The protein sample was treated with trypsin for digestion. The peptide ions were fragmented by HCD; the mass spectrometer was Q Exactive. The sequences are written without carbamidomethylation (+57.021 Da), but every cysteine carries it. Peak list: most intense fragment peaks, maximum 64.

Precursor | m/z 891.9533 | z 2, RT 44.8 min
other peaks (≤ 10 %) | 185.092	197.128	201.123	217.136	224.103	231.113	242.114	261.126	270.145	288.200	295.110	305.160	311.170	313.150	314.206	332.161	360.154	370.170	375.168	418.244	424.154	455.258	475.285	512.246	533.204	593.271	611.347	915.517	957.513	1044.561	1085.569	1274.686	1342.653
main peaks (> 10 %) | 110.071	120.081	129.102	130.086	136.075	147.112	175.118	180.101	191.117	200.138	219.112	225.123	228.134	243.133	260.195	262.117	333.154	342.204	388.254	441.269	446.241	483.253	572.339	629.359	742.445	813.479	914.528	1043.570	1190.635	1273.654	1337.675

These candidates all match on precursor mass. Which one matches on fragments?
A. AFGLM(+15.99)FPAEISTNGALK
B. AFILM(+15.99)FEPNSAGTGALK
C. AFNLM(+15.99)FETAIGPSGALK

Result: C, AFNLM(+15.99)FETAIGPSGALK. Matches (b and y ions) = 4 for A, 4 for B and 16 for C.

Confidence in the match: firm
Assignments:
m/z 120.08: F immonium
m/z 129.10: y1-H2O
m/z 130.09: y1-NH3
m/z 147.11: y1
m/z 185.09: int PS
m/z 191.12: a2
m/z 200.14: int NL-CO
m/z 219.11: b2
m/z 224.10: int GPS-H2O
m/z 228.13: int NL
m/z 242.11: int GPS
m/z 260.20: y2
m/z 261.13: int LM(+15.99)
m/z 262.12: int FN
m/z 295.11: int M(+15.99)F
m/z 305.16: a3
m/z 313.15: int PSGA
m/z 314.21: y3-NH3
m/z 333.15: b3
m/z 375.17: int NLM(+15.99)
m/z 388.25: y4
m/z 418.24: a4
m/z 424.15: int M(+15.99)FE
m/z 446.24: b4
m/z 475.29: y5
m/z 572.34: y6
m/z 593.27: b5
m/z 611.35: y7-H2O
m/z 629.36: y7
m/z 742.45: y8
m/z 813.48: y9
m/z 914.53: y10
m/z 1043.57: y11
m/z 1190.64: y12
m/z 1337.68: y13